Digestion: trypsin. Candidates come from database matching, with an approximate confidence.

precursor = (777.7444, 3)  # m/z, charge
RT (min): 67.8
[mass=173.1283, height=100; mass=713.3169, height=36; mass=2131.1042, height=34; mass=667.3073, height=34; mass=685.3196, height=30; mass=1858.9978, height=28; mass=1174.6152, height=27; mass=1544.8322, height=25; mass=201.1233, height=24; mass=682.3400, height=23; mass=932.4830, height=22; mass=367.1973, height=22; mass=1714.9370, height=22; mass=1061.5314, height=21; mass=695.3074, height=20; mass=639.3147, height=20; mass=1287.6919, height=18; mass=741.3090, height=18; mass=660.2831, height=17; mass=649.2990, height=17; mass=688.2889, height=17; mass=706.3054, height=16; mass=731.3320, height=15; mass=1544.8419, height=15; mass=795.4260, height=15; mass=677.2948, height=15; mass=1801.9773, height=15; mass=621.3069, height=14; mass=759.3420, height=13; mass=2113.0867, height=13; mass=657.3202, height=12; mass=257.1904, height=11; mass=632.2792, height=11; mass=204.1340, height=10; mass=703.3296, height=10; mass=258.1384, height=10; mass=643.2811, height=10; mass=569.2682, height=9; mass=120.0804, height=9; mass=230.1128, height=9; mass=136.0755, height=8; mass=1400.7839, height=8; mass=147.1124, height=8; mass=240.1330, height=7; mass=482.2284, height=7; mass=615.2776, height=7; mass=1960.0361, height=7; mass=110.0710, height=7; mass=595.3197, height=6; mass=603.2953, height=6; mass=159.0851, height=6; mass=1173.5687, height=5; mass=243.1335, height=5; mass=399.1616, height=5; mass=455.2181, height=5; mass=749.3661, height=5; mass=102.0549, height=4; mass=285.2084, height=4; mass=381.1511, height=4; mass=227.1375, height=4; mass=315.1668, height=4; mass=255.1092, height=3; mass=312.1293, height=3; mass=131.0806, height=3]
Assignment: SLGGGTGSGLGSLLLEHLSLDYGK
ID confidence: 0.99
Molecular formula: C102H167N27O35
Error: -0.2 ppm
Intensity explained: 52%
Bond coverage: 18 of 23
Measured neutral mass: 2330.211 Da
Specificity: one end was not made by the enzyme
Peak annotations: 102.0549 (Imm-E), 110.0710 (Imm-H), 136.0755 (Imm-Y), 147.1124 (y1), 173.1283 (a2), 201.1233 (b2), 204.1340 (y2), 240.1330 (b3-H2O), 243.1335 (LE internal), 315.1668 (b4), 367.1973 (y3), 482.2284 (y4), 682.3400 (y6), 795.4260 (y7), 932.4830 (y8), 1061.5314 (y9), 1174.6152 (y10), 1287.6919 (y11), 1400.7839 (y12), 1544.8322 (y14), 1714.9370 (y16), 1801.9773 (y17), 1858.9978 (y18), 1960.0361 (y19), 2113.0867 (y22-H2O), 2131.1042 (y22)